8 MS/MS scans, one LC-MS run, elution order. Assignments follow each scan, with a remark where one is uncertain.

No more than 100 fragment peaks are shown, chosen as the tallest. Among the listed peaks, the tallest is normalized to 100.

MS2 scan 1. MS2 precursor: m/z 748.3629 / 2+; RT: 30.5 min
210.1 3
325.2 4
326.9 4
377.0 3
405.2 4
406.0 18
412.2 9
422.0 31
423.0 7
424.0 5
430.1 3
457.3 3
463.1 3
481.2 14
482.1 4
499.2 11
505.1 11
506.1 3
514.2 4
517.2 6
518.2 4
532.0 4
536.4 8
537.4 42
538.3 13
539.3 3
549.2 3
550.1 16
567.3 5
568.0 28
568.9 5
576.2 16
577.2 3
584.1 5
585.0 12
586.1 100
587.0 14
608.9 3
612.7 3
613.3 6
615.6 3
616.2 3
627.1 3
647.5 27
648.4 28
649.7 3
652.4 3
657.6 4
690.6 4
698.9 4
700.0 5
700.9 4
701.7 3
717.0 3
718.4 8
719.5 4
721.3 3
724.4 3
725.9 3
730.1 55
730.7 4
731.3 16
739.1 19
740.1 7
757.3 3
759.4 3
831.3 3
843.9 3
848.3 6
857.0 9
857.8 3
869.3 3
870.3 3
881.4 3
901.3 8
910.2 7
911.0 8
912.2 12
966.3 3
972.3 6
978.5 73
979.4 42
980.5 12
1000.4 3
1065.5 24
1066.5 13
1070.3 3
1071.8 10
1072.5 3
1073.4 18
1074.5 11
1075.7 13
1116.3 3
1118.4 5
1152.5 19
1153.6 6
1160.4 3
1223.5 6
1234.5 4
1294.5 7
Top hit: TVAASSPYAAAQDSR as its M+1 isotope
How sure: 99%
Theoretical neutral mass: 1493.7110 Da
Backbone bonds with an ion: 11 of 14
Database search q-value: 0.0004
Peak annotations: 325.2 = b4-H2O | 412.2 = b5-H2O | 430.1 = b5 | 499.2 = b6-H2O | 505.1 = y4 | 506.1 = y4 iso1 | 517.2 = b6 | 576.2 = y5 | 577.2 = y5 iso1 | 718.4 = y7 | 719.5 = y7 iso1 | 739.1 = parent-H2O 2+ | 759.4 = b8-H2O | 848.3 = b9 | 881.4 = y8 | 901.3 = b10-H2O | 978.5 = y9 | 979.4 = y9 iso1 | 1065.5 = y10 | 1066.5 = y10 iso1 | 1118.4 = b12 | 1152.5 = y11 | 1153.6 = y11 iso1 | 1223.5 = y12 | 1294.5 = y13

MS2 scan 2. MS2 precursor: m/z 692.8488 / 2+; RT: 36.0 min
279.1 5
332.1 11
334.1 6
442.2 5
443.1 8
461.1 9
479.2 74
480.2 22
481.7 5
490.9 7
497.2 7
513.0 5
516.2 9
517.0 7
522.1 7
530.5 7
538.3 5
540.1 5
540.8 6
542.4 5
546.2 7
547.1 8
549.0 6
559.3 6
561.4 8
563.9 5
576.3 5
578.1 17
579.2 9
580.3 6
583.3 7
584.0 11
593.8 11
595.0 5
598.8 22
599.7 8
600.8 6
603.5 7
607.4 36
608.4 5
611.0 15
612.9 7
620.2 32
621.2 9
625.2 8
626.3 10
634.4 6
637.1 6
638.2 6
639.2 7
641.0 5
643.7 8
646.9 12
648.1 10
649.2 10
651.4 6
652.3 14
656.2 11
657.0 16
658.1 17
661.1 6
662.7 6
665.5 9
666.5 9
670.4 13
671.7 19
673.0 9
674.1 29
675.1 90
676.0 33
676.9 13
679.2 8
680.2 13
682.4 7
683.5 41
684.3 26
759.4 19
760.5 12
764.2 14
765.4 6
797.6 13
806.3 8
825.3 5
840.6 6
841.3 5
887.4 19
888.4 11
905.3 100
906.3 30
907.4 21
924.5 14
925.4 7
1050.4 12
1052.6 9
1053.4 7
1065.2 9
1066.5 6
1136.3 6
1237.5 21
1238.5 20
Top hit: GIYYQAEVQGQK as its M+1 isotope
How sure: 99%
Theoretical neutral mass: 1382.6830 Da
Backbone bonds with an ion: 7 of 11
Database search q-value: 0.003
Peak annotations: 332.1 = y3 | 334.1 = b3 | 442.2 = y4-H2O | 443.1 = y4-NH3 | 479.2 = b4-H2O | 480.2 = b4-H2O iso1 | 497.2 = b4 | 559.3 = y5 | 607.4 = y10 2+ or b5-H2O | 625.2 = b5 | 683.5 = parent-H2O 2+ | 759.4 = y7 | 760.5 = y7 iso1 | 825.3 = b7 | 887.4 = y8 | 888.4 = y8 iso1 | 924.5 = b8 | 925.4 = b8 iso1 | 1050.4 = y9 | 1052.6 = b9 | 1237.5 = b11 | 1238.5 = b11 iso1

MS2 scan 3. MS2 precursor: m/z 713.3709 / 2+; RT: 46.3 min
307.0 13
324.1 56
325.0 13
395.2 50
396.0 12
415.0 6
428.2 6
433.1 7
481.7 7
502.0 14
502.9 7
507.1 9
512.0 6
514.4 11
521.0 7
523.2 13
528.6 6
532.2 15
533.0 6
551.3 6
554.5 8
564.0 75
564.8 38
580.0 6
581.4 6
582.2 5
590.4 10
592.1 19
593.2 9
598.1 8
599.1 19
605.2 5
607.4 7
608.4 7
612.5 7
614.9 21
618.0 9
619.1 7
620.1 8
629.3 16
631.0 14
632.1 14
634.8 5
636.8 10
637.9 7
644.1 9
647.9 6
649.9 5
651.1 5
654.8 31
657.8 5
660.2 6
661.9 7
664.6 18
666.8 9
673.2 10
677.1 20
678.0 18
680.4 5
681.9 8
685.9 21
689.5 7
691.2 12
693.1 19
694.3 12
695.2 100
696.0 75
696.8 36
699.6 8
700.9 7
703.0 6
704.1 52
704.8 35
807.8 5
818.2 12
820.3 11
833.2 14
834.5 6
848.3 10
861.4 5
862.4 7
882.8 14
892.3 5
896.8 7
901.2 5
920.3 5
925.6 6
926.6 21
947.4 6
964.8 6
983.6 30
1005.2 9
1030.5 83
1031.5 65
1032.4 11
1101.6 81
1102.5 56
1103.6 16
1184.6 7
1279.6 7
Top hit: WHAPLIDNPAYK as its M+1 isotope
How sure: 99%
Theoretical neutral mass: 1423.7248 Da
Backbone bonds with an ion: 5 of 11
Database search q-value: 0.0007
Peak annotations: 324.1 = b2 | 395.2 = b3 | 396.0 = b3 iso1 | 551.3 = y10 2+ | 605.2 = b5 | 704.1 = parent-H2O 2+ | 704.8 = parent-NH3 2+ | 820.3 = y7 | 833.2 = b7 | 947.4 = b8 | 1030.5 = y9 | 1031.5 = y9 iso1 | 1101.6 = y10 | 1102.5 = y10 iso1

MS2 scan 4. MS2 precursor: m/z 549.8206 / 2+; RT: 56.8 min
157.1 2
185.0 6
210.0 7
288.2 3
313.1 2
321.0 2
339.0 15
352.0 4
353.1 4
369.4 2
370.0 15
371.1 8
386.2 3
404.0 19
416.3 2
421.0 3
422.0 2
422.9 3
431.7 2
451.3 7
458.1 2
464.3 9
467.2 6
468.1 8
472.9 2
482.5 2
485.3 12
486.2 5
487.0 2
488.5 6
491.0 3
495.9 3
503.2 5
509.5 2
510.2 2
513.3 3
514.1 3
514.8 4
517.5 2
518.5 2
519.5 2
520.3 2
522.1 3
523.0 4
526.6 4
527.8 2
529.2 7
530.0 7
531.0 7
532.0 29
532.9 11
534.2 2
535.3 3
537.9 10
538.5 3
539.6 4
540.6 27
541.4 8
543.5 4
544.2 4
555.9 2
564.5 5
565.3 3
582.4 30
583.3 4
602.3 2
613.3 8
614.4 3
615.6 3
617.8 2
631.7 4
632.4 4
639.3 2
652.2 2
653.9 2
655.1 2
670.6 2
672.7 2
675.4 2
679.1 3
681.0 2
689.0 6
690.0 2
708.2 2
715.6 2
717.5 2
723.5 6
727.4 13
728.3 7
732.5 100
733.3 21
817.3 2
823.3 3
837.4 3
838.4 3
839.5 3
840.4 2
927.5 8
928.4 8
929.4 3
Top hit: AVSINPLDLR as its M+1 isotope
How sure: 99%
Theoretical neutral mass: 1096.6241 Da
Backbone bonds with an ion: 5 of 9
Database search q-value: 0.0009
Peak annotations: 288.2 = y2 | 353.1 = b4-H2O | 386.2 = y3-NH3 | 464.3 = y8 2+ | 467.2 = b5-H2O | 485.3 = b5 | 486.2 = b5 iso1 | 540.6 = parent-H2O 2+ | 582.4 = b6 | 583.3 = b6 iso1 | 613.3 = y5 | 614.4 = y5 iso1 | 727.4 = y6 | 728.3 = y6 iso1 | 927.5 = y8

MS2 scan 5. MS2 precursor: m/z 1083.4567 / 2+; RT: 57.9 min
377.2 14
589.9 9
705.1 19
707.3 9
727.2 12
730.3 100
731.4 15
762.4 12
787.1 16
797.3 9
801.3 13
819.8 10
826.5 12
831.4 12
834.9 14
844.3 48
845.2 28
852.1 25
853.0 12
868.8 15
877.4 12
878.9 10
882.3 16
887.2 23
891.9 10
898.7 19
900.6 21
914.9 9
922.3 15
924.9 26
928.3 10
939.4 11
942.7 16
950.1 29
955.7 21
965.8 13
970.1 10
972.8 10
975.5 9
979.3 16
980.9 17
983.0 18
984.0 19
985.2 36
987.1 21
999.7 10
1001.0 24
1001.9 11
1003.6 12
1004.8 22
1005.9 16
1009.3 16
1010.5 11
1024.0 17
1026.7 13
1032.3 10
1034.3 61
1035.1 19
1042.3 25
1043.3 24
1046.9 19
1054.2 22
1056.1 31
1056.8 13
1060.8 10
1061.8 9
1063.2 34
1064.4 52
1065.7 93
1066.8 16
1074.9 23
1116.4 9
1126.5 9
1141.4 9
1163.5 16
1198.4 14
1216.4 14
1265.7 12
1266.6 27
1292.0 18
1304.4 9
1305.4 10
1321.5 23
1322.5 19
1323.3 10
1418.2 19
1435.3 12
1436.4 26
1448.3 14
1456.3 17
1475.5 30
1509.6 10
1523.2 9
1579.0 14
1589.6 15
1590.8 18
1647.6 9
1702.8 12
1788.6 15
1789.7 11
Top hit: WEFIDEEQDENPNAASDR as its M+1 isotope
How sure: 70%
Peak annotations: 377.2 = y3 | 730.3 = y7 | 731.4 = y7 iso1 | 844.3 = y8 | 845.2 = y8 iso1 | 852.1 = y15 2+ | 1216.4 = y11 | 1304.4 = b10-NH3 | 1321.5 = b10 | 1322.5 = b10 iso1 | 1435.3 = b11 | 1589.6 = y14 | 1702.8 = y15 | 1788.6 = b15 | 1789.7 = b15 iso1

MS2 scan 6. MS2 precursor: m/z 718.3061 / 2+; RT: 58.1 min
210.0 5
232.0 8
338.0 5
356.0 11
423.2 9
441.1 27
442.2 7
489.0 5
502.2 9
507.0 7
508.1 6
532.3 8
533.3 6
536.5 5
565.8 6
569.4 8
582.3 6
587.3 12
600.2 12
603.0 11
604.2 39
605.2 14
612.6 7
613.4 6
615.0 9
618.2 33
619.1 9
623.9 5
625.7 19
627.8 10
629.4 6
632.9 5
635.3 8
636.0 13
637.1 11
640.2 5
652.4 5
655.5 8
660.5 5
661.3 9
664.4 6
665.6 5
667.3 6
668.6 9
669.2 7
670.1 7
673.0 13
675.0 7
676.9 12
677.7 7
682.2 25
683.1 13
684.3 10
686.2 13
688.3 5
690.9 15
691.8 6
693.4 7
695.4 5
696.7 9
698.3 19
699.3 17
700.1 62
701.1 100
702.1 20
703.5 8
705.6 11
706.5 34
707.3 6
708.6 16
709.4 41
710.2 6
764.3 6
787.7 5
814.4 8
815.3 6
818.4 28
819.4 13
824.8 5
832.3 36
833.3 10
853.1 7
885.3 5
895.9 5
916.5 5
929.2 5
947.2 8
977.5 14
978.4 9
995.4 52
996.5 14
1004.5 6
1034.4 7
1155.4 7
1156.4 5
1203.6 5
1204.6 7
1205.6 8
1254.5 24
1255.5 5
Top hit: GTNESETLYC[Carbamidomethyl]VY
How sure: 99%
Theoretical neutral mass: 1434.5973 Da
Error: +0.2 ppm
Backbone bonds with an ion: 7 of 11
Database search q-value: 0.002
Peak annotations: 423.2 = y3-H2O | 441.1 = y3 | 442.2 = y3 iso1 | 600.2 = b6-H2O | 604.2 = y4 | 605.2 = y4 iso1 | 618.2 = b6 | 619.1 = b6 iso1 | 709.4 = parent-H2O 2+ | 818.4 = y6 | 819.4 = y6 iso1 | 832.3 = b8 | 833.3 = b8 iso1 | 947.2 = y7 | 977.5 = b9-H2O | 978.4 = b9-H2O iso1 | 995.4 = b9 | 996.5 = b9 iso1 | 1034.4 = y8 | 1155.4 = b10 | 1156.4 = b10 iso1 | 1254.5 = b11 | 1255.5 = b11 iso1

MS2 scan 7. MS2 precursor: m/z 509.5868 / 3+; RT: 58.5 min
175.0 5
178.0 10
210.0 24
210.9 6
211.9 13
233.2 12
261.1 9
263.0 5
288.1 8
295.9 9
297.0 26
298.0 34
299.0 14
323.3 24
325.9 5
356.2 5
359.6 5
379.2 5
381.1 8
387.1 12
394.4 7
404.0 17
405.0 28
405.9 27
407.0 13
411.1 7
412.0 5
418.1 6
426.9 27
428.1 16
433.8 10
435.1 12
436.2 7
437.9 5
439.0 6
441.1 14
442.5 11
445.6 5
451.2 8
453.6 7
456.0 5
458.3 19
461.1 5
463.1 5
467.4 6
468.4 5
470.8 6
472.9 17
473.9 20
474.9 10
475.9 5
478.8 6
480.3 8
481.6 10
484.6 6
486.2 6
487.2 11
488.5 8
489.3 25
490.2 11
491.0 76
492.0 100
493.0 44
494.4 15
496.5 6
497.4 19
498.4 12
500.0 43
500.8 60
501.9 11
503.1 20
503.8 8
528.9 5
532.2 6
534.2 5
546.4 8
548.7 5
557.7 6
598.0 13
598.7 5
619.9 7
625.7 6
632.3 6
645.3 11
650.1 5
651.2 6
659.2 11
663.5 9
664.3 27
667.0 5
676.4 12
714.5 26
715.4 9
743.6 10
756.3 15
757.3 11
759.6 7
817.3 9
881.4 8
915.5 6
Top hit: RFESMDDPLFLR as its M+1 isotope
How sure: 99%
Theoretical neutral mass: 1524.7395 Da
Backbone bonds with an ion: 6 of 11
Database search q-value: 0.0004
Peak annotations: 175.0 = y1 | 288.1 = y2 | 323.3 = y5 2+ | 381.1 = y6 2+ | 435.1 = y3 | 441.1 = b7 2+ | 546.4 = b9 2+ | 619.9 = b10 2+ | 645.3 = y5 | 651.2 = b5 | 676.4 = b11 2+ or y11-H2O 2+ | 881.4 = b7

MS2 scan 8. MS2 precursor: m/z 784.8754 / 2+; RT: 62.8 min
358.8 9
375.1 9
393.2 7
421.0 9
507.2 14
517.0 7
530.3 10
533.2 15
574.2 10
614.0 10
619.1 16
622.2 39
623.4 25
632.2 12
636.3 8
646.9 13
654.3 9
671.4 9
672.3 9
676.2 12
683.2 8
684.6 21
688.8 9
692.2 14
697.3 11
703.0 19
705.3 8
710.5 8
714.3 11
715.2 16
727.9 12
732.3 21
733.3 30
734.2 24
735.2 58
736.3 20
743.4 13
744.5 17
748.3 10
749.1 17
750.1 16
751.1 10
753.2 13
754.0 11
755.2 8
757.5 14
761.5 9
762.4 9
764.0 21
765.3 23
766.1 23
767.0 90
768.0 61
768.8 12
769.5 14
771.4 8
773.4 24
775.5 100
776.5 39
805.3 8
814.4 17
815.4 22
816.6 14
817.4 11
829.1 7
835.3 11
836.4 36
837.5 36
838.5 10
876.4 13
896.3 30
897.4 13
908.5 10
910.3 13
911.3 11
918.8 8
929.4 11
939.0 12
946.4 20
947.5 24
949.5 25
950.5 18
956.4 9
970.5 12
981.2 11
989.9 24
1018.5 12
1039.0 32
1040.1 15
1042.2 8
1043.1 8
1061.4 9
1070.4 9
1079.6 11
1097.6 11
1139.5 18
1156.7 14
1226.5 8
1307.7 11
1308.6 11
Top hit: LFNDELTLDNMSR as its M+1 isotope
How sure: 99%
Theoretical neutral mass: 1566.7348 Da
Backbone bonds with an ion: 9 of 12
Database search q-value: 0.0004
Peak annotations: 375.1 = b3 | 393.2 = y3 | 507.2 = y4 | 622.2 = y5 | 654.3 = y11 2+ | 714.3 = b6-H2O | 727.9 = y12 2+ | 732.3 = b6 | 735.2 = y6 | 736.3 = y6 iso1 | 775.5 = parent-H2O 2+ | 805.3 = a7 | 815.4 = b7-H2O | 836.4 = y7 | 946.4 = b8 | 949.5 = y8 | 950.5 = y8 iso1 | 1061.4 = b9 or y9-NH3 | 1307.7 = y11 | 1308.6 = y11 iso1

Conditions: Only two runs are present: one labelled as a control and one labelled 'PDSSalt', probably a salt treatment or a different sample type. Proteins were proteolysed with trypsin. The fragments were produced by CID. Fragment m/z values are accurate only to about 0.5.